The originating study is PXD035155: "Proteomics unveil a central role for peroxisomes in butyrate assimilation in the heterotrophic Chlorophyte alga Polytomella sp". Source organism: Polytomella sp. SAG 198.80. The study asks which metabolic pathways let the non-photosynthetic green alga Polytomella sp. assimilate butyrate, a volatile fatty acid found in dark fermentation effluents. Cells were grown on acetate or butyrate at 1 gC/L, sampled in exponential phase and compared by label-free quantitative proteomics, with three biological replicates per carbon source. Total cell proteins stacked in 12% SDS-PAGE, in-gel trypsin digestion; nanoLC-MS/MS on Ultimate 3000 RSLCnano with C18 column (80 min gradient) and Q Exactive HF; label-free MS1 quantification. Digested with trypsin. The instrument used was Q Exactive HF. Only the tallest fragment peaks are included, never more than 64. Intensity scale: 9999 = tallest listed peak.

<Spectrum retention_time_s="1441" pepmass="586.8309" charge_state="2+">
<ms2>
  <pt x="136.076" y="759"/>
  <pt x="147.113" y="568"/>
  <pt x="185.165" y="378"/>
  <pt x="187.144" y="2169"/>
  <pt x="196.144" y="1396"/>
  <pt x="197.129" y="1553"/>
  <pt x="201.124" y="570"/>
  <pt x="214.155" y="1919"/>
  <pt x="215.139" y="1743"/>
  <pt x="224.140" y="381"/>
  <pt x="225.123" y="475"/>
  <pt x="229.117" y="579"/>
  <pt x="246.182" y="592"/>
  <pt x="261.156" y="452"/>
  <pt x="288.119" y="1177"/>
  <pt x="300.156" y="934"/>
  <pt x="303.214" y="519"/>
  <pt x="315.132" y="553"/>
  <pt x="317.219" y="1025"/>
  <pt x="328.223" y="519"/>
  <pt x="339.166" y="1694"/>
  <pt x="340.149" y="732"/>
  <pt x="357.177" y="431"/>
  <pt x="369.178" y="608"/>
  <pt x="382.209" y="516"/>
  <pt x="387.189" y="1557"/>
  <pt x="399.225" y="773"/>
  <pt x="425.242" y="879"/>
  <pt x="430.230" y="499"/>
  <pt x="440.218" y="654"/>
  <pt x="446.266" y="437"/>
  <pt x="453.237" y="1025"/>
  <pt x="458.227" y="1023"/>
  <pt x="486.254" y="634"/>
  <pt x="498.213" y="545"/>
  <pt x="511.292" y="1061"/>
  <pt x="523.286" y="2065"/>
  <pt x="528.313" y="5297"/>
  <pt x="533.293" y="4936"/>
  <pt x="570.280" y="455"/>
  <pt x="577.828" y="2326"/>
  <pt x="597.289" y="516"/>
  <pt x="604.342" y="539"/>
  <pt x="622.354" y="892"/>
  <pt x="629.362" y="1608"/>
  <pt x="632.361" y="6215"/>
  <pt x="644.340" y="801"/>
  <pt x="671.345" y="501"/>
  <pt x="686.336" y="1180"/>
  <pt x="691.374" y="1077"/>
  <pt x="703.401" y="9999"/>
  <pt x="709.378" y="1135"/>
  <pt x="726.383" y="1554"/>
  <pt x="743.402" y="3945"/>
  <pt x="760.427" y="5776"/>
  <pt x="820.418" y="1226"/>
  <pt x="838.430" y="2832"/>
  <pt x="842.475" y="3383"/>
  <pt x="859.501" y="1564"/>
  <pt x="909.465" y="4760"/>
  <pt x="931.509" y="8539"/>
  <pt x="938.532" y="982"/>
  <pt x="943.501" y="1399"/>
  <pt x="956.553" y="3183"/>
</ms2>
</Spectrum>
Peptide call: QIDLAVSEAVK
Assignment confidence: 99%
Mods: none; Error: +2.0 ppm; Backbone bonds with an ion: 9 of 10; Neutral mass: 1171.647 Da; Order taken from the database: Q1-I2
Explained peaks: 147.113 y1 | 201.124 internal ID-CO | 214.155 a2 | 224.140 b2-H2O | 225.123 b2-NH3 | 229.117 internal ID | 246.182 y2 | 288.119 internal SEA | 300.156 internal DLA | 317.219 y3 | 339.166 b3-H2O | 340.149 b3-NH3 | 357.177 b3 | 387.189 internal AVSE | 399.225 internal DLAV | 446.266 y4 | 453.237 b4-NH3 | 523.286 b5-H2O | 533.293 y5 | 577.828 prec-H2O++ | 622.354 b6-H2O | 632.361 y6 | 703.401 y7 | 838.430 b8-H2O | 909.465 b9-H2O | 931.509 y9